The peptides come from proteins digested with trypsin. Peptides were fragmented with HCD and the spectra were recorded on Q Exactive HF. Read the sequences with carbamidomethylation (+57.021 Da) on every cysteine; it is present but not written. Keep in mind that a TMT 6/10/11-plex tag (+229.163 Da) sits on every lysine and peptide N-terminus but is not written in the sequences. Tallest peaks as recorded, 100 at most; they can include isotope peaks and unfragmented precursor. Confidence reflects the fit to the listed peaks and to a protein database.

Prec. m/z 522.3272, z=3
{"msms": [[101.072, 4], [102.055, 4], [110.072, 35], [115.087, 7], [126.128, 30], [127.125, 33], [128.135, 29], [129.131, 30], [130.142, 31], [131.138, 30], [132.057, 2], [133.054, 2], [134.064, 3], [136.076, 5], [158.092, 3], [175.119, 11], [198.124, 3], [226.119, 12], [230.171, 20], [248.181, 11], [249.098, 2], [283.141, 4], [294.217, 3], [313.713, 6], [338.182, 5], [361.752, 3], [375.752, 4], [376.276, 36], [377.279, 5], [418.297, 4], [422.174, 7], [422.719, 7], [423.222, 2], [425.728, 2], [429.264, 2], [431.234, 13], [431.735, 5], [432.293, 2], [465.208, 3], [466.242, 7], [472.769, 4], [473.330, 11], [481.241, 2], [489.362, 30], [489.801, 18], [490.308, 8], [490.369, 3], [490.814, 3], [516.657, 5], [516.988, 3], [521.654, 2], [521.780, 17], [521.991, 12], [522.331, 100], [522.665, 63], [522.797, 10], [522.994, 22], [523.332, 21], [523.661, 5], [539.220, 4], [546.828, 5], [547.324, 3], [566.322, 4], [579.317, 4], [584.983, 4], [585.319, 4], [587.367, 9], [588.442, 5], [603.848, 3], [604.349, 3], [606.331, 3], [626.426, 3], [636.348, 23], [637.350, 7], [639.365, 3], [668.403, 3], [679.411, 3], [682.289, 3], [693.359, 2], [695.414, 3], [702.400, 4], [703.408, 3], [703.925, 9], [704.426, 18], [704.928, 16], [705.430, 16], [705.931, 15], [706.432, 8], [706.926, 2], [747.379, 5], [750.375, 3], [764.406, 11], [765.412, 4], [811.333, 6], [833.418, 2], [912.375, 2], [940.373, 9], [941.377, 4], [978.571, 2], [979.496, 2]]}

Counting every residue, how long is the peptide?
It has 7 residues.

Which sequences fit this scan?
KYIDNPK
Match confidence: confident
Other contenders: none found

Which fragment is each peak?
126.13 reporter ion, 127.13 reporter ion, 128.14 reporter ion, 129.13 reporter ion, 130.14 reporter ion, 131.14 reporter ion, 136.08 imm(Y), 230.17 whole tag, 294.22 b1^2+, 375.75 b2^2+, 376.28 y1, 377.28 y1 isotope, 432.29 b3^2+, 473.33 y2, 489.80 b4^2+, 516.66 prec-17^3+, 516.99 prec-17^3+ isotope, 522.33 prec^3+, 522.67 prec^3+ isotope, 522.99 prec^3+ 2nd isotope, 523.33 prec^3+ 3rd isotope, 546.83 b5^2+, 547.32 b5^2+ isotope, 587.37 y3, 702.40 y4, 703.41 y4 isotope

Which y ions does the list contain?
y1, y2, y3 and y4.

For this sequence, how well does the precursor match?
The deviation from the calculated m/z of 522.3270 is +0.3 ppm.

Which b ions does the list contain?
b1, b2, b3, b4 and b5.

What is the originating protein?
ATP-dependent RNA helicase DDX1 (Ddx1, Q641Y8), residues 311 to 317.